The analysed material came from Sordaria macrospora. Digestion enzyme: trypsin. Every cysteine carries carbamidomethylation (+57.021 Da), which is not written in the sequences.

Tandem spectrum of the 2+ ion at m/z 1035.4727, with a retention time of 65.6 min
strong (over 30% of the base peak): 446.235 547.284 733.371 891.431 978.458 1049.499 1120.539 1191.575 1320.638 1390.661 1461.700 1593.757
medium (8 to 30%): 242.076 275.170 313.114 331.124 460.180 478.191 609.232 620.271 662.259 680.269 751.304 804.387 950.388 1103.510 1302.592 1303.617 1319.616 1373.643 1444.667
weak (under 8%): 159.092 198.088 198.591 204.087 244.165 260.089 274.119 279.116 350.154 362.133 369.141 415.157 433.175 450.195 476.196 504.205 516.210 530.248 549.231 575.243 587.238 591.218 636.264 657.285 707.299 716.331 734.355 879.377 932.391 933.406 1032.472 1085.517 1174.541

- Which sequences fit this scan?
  {"DGSAFMAAQAAASSAWTGNGAK": "99%"}

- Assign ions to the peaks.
  1191.58 is y13+, 1120.54 is y12+, 1049.50 is y11+, 1390.66 is y15+, 978.46 is y10+, 1461.70 is y16+, 547.28 is y6+, 891.43 is y9+, 446.24 is y5+, 733.37 is y7+, 478.19 is b5+, 804.39 is y8+, 313.11 is b4-H2O+, 1302.59 is y14-NH3+, 1319.62 is y14+, 751.30 is b8+, 460.18 is b5-H2O+, 1373.64 is y15-NH3+, 680.27 is b7+, 1444.67 is y16-NH3+, 275.17 is y3+, 950.39 is b10+, 331.12 is b4+, 609.23 is b6+, 662.26 is b7-H2O+, 242.08 is b3-H2O+, 1103.51 is y12-NH3+, 350.15 is int(AFM), 1032.47 is y11-NH3+, 591.22 is b6-H2O+, 1174.54 is y13-NH3+, 879.38 is b9+, 260.09 is b3+, 159.09 is imm. W, 279.12 is int(FM), 932.39 is b10-H2O+, 530.25 is y6-NH3+, 716.33 is y7-NH3+, 450.20 is a5+, 274.12 is int(MAA)

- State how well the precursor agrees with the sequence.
  The calculated m/z comes out at 1035.4709, for an error of +1.7 ppm.

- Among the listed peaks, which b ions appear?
  b3, b4, b5, b6, b7, b8, b9 and b10.

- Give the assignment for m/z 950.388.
  Assignment for m/z 950.388: b10+, i.e. the first 10 residues (DGSAFMAAQA), charge 1+.